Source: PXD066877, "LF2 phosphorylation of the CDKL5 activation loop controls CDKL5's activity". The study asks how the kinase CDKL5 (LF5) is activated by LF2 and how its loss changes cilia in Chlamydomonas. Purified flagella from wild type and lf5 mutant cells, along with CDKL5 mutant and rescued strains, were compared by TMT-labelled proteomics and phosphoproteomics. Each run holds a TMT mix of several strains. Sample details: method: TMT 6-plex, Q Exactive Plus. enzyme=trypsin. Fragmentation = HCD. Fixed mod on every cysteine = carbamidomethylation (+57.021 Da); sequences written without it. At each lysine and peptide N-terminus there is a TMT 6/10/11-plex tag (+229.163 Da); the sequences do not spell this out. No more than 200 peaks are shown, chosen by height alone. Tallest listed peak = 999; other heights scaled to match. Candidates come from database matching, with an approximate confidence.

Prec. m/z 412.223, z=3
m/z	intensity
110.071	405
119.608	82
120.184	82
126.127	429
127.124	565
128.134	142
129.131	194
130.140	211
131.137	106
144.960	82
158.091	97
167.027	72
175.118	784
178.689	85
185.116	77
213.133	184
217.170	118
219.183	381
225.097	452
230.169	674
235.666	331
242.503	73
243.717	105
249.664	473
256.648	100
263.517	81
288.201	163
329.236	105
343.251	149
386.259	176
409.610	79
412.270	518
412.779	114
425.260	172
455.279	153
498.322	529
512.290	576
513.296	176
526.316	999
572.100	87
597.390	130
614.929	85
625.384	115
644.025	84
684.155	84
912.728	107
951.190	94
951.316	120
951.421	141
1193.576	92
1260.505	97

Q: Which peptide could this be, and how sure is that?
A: VGS(ph)AVSHLR, 99%

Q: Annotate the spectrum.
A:
mz,ion
526.316,b4-H3PO4
175.118,y1
230.169,tag ion
512.290,y4
127.124,tag reporter
225.097,int. SH
126.127,tag reporter
110.071,immonium H
130.140,tag reporter
129.131,tag reporter
213.133,y3++
386.259,b2
513.296,y4 M+1
425.260,y3
288.201,y2
455.279,b3-H3PO4
128.134,tag reporter
625.384,b5-H3PO4
131.137,tag reporter
329.236,b1
256.648,y4++
158.091,y1-NH3